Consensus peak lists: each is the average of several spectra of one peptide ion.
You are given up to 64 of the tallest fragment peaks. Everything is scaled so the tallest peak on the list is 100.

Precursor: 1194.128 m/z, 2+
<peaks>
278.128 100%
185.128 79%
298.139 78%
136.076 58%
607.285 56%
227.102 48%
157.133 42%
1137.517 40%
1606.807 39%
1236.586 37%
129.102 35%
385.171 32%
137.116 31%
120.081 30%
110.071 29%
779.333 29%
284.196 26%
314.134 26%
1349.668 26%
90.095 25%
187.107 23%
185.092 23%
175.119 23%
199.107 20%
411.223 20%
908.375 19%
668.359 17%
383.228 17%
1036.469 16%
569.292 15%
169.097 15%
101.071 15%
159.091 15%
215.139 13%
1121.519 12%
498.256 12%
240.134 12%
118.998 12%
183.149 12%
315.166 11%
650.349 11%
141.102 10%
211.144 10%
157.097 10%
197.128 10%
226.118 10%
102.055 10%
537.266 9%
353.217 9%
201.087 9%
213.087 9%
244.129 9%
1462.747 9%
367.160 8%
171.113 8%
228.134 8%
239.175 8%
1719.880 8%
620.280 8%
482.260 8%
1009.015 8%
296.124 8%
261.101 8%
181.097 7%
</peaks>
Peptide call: ALVSPEAIGSLIVTKEGDTLDCR [99%]
Modifications: none
Molecular formula: C102H175N27O36S
Monoisotopic mass: 2386.2414 Da
Matched intensity: 69%
Bond coverage: 15 of 22
Peaks accounted for: imm(E) (102.055), internal SP-28 (157.097), a2 (157.133), internal VS-18 (169.097), internal IG (171.113), y1 (175.119), internal SP (185.092), b2 (185.128), internal VS (187.107), internal TL-18 (197.128), internal PE-28 (199.107), internal EA (201.087), internal TL (215.139), internal PE (227.102), y2-17 (261.101), y2 (278.128), b3 (284.196), internal SPE-18 (296.124), internal PEA (298.139), internal SPE (314.134), internal KEG (315.166), b4-18 (353.217), internal SPEA (385.171), internal PEAI (411.223), y5 (607.285), b7-18 (650.349), b7 (668.359), y7 (779.333), y8 (908.375), y19^2 (1009.015), y9 (1036.469), y10 (1137.517), y11 (1236.586), y12 (1349.668), y13 (1462.747), y15 (1606.807), y16 (1719.880)

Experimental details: In terms of species, the sample is from Escherichia coli. The fragments were produced by HCD.